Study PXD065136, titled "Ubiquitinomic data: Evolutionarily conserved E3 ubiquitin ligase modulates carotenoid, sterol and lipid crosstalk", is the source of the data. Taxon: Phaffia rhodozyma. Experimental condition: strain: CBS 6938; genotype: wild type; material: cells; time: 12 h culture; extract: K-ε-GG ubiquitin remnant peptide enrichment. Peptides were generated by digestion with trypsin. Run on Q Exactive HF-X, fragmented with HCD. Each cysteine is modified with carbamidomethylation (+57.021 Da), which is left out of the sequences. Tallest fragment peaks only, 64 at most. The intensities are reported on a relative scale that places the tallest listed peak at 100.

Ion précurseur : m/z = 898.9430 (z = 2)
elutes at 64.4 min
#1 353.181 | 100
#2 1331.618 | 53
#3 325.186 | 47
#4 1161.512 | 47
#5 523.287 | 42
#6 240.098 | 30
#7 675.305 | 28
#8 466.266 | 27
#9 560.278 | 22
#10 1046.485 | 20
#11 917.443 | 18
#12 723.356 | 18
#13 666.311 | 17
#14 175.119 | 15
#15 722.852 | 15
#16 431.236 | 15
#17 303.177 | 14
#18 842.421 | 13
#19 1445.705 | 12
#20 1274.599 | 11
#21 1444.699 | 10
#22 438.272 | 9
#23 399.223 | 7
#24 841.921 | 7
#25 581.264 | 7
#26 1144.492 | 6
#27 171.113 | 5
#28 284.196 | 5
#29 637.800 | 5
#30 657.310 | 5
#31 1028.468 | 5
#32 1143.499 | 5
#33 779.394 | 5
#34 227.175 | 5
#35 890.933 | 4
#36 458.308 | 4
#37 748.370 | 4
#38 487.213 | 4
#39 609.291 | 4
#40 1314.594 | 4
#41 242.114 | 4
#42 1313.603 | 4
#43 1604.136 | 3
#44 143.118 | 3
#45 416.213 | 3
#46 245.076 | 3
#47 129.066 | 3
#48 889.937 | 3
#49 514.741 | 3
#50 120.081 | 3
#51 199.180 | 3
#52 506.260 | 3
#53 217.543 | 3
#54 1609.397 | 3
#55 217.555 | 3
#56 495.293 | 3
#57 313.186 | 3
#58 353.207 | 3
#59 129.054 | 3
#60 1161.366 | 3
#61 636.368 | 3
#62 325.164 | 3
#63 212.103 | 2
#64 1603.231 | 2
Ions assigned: 175.119 y1+ +R | 303.177 y2+ +Q | 431.236 y3+ +Q | 560.278 y4+ +E | 675.305 y5+ +D | 917.443 y6+ +K[GG] | 1046.485 y7+ +E | 1161.512 y8+ +D | 581.264 y8++ | 1274.599 y9+ +L | 637.800 y9++ | 1331.618 y10+ +G | 666.311 y10++ | 1444.699 y11+ +L | 722.852 y11++ | 779.394 y12++ +I | 240.098 b2+ +[Gln->pyro-Glu]-QQ | 353.181 b3+ +I | 466.266 b4+ +L | 523.287 b5+ +G | 636.368 b6+ +L | 1028.468 y7-H2O+ | 514.741 y7-H2O++ | 1143.499 y8-H2O+ | 1144.492 y8-NH3+ | 1313.603 y10-H2O+ | 1314.594 y10-NH3+ | 657.310 y10-H2O++ | 506.260 b5-NH3+ | 212.103 a2+ | 325.186 a3+ | 438.272 a4+ | 495.293 a5+ | 889.937 precursor-H2O++ | 143.118 LG-CO internal | 171.113 LG internal | 199.180 IL-CO internal | 227.175 IL internal | 245.076 DE internal | 284.196 ILG internal | 399.223 LGLD internal | 487.213 DEK[GG] internal | 723.356 y11++ isotope | 1445.705 y11+ isotope
ID: [Gln->pyro-Glu]-QQILGLDEK[GG]DEQQR
Assignment confidence: 0.99
Other candidates: nothing close
Chemical formula: C74H121N23O29 | Bonds covered: 12 of 13 | Species: Phaffia rhodozyma | Neutral mass: 1795.871 Da